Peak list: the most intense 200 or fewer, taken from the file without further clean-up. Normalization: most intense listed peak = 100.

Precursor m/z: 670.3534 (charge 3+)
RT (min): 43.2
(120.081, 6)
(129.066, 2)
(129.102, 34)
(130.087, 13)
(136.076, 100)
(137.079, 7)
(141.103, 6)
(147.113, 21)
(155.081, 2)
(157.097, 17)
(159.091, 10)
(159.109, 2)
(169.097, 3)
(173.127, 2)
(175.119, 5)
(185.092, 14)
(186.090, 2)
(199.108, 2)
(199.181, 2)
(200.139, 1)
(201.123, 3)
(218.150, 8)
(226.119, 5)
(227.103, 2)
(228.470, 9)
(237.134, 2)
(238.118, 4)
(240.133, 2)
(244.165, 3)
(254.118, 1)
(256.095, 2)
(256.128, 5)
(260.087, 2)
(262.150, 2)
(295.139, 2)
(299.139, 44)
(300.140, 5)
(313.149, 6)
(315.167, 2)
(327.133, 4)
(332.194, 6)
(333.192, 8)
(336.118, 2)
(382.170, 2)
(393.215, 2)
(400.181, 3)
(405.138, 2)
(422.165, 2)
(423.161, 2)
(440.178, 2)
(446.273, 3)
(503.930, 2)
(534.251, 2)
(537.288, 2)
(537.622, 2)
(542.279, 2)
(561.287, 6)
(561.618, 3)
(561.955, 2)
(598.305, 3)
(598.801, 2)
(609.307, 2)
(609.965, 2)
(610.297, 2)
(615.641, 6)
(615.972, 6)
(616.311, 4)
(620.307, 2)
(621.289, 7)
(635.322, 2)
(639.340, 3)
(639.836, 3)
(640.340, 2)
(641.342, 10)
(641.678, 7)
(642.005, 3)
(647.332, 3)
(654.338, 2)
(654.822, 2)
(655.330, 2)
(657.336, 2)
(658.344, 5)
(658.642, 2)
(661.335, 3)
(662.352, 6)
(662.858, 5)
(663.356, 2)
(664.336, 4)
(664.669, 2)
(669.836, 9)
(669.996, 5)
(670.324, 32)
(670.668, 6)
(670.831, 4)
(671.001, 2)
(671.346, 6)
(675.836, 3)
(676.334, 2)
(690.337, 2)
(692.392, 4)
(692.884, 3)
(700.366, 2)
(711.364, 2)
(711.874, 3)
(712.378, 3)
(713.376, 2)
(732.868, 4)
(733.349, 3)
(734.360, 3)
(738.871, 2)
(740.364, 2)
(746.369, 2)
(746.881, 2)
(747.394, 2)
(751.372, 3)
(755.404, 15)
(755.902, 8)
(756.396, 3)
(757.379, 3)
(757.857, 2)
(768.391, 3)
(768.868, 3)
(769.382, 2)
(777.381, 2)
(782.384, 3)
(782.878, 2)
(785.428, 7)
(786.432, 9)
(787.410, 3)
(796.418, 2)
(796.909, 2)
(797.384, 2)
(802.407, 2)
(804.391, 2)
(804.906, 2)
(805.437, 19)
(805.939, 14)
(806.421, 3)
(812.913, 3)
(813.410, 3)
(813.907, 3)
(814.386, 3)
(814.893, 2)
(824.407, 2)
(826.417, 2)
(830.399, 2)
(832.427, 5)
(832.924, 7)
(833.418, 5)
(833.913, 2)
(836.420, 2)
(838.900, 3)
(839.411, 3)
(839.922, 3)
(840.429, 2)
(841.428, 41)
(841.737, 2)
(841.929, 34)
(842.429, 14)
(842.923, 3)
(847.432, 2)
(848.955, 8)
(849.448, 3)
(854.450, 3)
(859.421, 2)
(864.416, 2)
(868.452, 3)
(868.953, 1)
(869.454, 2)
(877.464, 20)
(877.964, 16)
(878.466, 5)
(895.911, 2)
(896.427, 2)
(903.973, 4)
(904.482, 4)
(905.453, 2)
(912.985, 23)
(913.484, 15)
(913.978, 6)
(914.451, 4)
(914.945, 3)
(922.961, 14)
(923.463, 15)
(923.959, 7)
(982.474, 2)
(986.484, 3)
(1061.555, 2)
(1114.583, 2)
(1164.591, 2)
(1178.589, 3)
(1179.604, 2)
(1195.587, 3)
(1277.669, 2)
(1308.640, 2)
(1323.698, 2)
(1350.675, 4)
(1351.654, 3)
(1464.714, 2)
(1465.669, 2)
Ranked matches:
- SPAGSPELRKPSGSPDLWK, confident
Modifications: none | Elemental formula: C89H141N25O28 | Monoisotopic mass: 2008.0378 Da | Mass error: +0.3 ppm | Intensity explained: 33%
Matched peaks:
ion	m/z
y1-H2O	129.10
y1-NH3	130.09
y1	147.11
a2	157.10
W immonium	159.09
b2	185.09
internal PAG	226.12
b3-H2O	238.12
b3	256.13
b4-H2O	295.14
b4	313.15
y2	333.19
b5-H2O	382.17
b5	400.18
y3	446.27
y18 3+	641.34
y18 3+ M+1	641.68
y5	658.34
p-H2O 3+	664.34
p-H2O 3+ M+1	664.67
y12 2+	692.39
b16 2+	782.38
y14-H2O 2+	796.42
y14-NH3 2+	796.91
y7	802.41
y14 2+	805.44
y14 2+ M+1	805.94
y15 2+	848.96
y16-H2O 2+	868.45
y16-H2O 2+ M+1	868.95
y16-H2O 2+ M+2	869.45
y16 2+	877.46
y16 2+ M+1	877.96
y16 2+ M+2	878.47
y17-H2O 2+	903.97
y17-H2O 2+ M+1	904.48
y17 2+	912.99
y17 2+ M+1	913.48
b18-H2O 2+	922.96
b18-H2O 2+ M+1	923.46
b18-H2O 2+ M+2	923.96
y9	986.48
y10	1114.58

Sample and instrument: The sample was taken from Homo sapiens. Conditions of this sample: strain: HEK-293T; material: nuclear extract; extract: mNeonGreen-Trap immunoprecipitation. The protease used was trypsin. MS instrument: Orbitrap Exploris 480 | fragmentation: HCD.